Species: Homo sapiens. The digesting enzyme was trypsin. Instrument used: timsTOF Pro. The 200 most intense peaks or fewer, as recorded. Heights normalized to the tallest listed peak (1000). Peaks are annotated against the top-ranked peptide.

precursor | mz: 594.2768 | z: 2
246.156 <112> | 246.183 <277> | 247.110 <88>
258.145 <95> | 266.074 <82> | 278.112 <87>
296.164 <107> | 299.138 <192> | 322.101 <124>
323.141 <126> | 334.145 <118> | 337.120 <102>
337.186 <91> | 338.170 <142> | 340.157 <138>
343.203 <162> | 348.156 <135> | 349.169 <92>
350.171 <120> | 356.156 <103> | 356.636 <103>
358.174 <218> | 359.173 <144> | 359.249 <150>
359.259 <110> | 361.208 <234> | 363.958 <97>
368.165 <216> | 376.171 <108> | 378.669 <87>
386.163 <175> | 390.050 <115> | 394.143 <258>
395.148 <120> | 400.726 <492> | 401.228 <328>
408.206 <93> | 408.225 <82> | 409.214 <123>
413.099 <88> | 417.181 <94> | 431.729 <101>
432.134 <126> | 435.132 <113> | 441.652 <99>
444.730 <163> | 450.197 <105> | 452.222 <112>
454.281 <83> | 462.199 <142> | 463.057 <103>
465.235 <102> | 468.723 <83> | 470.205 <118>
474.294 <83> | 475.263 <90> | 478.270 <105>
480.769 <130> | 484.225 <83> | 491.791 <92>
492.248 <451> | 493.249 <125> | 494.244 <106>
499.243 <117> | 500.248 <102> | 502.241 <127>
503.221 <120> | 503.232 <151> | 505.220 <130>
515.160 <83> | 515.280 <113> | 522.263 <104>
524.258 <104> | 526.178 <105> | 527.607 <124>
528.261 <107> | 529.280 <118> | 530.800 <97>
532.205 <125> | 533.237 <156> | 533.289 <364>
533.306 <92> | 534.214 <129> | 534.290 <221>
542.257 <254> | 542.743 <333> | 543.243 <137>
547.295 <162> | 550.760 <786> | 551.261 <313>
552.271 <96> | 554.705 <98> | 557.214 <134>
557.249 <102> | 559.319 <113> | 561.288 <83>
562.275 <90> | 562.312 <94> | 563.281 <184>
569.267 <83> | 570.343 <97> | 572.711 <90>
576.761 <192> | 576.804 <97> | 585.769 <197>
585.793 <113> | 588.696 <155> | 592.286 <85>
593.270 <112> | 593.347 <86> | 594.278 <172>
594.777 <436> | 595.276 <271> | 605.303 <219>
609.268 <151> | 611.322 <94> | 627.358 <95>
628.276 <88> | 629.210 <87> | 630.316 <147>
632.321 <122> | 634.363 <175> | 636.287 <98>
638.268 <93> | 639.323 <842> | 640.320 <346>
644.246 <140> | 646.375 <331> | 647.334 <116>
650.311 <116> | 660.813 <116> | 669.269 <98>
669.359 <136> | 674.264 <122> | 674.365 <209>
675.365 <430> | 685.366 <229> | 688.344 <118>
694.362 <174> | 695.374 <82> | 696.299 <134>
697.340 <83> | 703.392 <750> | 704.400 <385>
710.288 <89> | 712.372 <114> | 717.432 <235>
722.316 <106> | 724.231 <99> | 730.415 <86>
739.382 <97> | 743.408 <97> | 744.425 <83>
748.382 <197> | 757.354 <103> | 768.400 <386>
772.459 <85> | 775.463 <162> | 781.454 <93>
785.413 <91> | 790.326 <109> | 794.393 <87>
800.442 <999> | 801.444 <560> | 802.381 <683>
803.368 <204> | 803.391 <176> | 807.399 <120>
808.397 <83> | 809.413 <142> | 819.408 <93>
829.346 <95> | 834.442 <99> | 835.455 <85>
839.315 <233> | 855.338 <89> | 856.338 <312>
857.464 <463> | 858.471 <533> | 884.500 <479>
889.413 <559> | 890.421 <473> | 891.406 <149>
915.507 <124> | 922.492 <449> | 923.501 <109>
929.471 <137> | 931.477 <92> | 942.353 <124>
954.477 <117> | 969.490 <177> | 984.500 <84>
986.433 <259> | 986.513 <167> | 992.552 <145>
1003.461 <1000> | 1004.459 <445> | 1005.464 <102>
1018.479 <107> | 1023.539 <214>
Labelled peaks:
- y2, 246.183
- b3, 299.138
- y3-H2O, 343.203
- a4, 358.174
- y3, 361.208
- b4, 386.163
- internal FMD, 394.143
- internal FMD isotope, 395.148
- internal PNSY, 462.199
- y4, 492.248
- y4 isotope, 493.249
- y8++, 502.241
- b5-NH3, 532.205
- y9++, 550.760
- y9++ isotope, 551.261
- prec-NH3++, 585.769
- prec++, 594.278
- internal PNSYF, 609.268
- y5, 639.323
- y5 isotope, 640.320
- b6, 696.299
- y6, 802.381
- y6 isotope, 803.391
- y7, 889.413
- y7 isotope, 890.421
- b8, 942.353
- y8-NH3, 986.433
- y8, 1003.461
- y8 isotope, 1004.459
- y8 2nd isotope, 1005.464
Best hit: SPNSYFMDVK (confidence 0.99)
Mass error: +5.2 ppm
Matched intensity: 26%
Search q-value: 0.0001
Specificity: one end was not made by the enzyme